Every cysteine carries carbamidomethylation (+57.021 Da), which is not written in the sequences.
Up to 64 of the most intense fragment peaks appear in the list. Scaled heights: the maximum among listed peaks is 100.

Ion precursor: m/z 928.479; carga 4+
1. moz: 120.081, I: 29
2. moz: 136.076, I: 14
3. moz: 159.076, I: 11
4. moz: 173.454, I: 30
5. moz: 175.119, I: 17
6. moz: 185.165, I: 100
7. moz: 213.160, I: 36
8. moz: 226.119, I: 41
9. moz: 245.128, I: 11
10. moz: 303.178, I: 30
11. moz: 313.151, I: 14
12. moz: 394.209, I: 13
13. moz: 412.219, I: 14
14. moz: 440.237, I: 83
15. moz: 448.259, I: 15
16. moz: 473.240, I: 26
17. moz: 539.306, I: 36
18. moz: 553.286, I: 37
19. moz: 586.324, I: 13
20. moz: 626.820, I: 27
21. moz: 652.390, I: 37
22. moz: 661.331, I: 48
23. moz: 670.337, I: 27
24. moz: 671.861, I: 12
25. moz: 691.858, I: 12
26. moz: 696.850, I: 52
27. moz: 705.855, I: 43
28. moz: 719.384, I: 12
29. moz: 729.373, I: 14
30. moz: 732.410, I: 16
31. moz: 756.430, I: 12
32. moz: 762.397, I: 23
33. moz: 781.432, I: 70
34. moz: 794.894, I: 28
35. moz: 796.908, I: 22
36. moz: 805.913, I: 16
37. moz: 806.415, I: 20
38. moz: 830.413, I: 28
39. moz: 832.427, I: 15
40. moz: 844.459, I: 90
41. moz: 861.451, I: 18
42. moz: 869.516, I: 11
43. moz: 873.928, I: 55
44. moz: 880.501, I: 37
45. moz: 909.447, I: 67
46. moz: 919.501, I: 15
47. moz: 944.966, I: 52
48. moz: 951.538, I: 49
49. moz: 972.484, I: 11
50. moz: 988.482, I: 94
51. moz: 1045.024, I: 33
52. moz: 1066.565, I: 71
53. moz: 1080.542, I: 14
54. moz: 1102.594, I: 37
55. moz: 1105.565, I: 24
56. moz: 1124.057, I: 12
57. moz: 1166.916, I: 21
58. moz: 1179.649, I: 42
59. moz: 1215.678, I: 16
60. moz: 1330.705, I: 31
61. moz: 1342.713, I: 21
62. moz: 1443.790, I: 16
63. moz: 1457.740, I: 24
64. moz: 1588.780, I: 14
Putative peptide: VIPQSVLGHSLGEFSALSAASAMDYLDAVELVHQR
Confidence: 0.99
Modifications: none
Elemental formula: C164H260N44O52S
Monoisotopic mass: 3709.8774 Da
Protein's organism: Sulfurospirillum multivorans
Residues the ladder does not order: V1-I2, P3-F14
Matched peaks:
1. moz: 120.081, I: 29, assignment: F immonium
2. moz: 136.076, I: 14, assignment: Y immonium
3. moz: 159.076, I: 11, assignment: int(SA)
4. moz: 173.454, I: 30, assignment: ?
5. moz: 175.119, I: 17, assignment: y1
6. moz: 185.165, I: 100, assignment: a2
7. moz: 213.160, I: 36, assignment: b2
8. moz: 226.119, I: 41, assignment: int(PQ)
9. moz: 245.128, I: 11, assignment: ?
10. moz: 303.178, I: 30, assignment: y2
11. moz: 313.151, I: 14, assignment: int(PQS)
12. moz: 394.209, I: 13, assignment: ?
13. moz: 412.219, I: 14, assignment: int(PQSV)
14. moz: 440.237, I: 83, assignment: y3
15. moz: 448.259, I: 15, assignment: ?
16. moz: 473.240, I: 26, assignment: ?
17. moz: 539.306, I: 36, assignment: y4
18. moz: 553.286, I: 37, assignment: ?
19. moz: 586.324, I: 13, assignment: b12-NH3++
20. moz: 626.820, I: 27, assignment: ?
21. moz: 652.390, I: 37, assignment: y5
22. moz: 661.331, I: 48, assignment: ?
23. moz: 670.337, I: 27, assignment: ?
24. moz: 671.861, I: 12, assignment: y11++
25. moz: 691.858, I: 12, assignment: ?
26. moz: 696.850, I: 52, assignment: ?
27. moz: 705.855, I: 43, assignment: ?
28. moz: 719.384, I: 12, assignment: ?
29. moz: 729.373, I: 14, assignment: y12++
30. moz: 732.410, I: 16, assignment: ?
31. moz: 756.430, I: 12, assignment: ?
32. moz: 762.397, I: 23, assignment: ?
33. moz: 781.432, I: 70, assignment: y6
34. moz: 794.894, I: 28, assignment: y13++
35. moz: 796.908, I: 22, assignment: ?
36. moz: 805.913, I: 16, assignment: ?
37. moz: 806.415, I: 20, assignment: ?
38. moz: 830.413, I: 28, assignment: y14++
39. moz: 832.427, I: 15, assignment: ?
40. moz: 844.459, I: 90, assignment: ?
41. moz: 861.451, I: 18, assignment: ?
42. moz: 869.516, I: 11, assignment: ?
43. moz: 873.928, I: 55, assignment: y15++
44. moz: 880.501, I: 37, assignment: y7
45. moz: 909.447, I: 67, assignment: y16++
46. moz: 919.501, I: 15, assignment: ?
47. moz: 944.966, I: 52, assignment: y17++
48. moz: 951.538, I: 49, assignment: y8
49. moz: 972.484, I: 11, assignment: ?
50. moz: 988.482, I: 94, assignment: y18++
51. moz: 1045.024, I: 33, assignment: y19++
52. moz: 1066.565, I: 71, assignment: y9
53. moz: 1080.542, I: 14, assignment: y20++
54. moz: 1102.594, I: 37, assignment: ?
55. moz: 1105.565, I: 24, assignment: ?
56. moz: 1124.057, I: 12, assignment: y21++
57. moz: 1166.916, I: 21, assignment: y33+++
58. moz: 1179.649, I: 42, assignment: y10
59. moz: 1215.678, I: 16, assignment: ?
60. moz: 1330.705, I: 31, assignment: ?
61. moz: 1342.713, I: 21, assignment: y11
62. moz: 1443.790, I: 16, assignment: ?
63. moz: 1457.740, I: 24, assignment: y12
64. moz: 1588.780, I: 14, assignment: y13

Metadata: The study covers Sulfurospirillum multivorans and Sulfurospirillum cavolei NBRC 109482. The sample: material: cells; extract: crude extract, short SDS gel cleanup. Peptides were generated by digestion with trypsin. The fragmentation method was HCD, and the measurements were made on Orbitrap Fusion.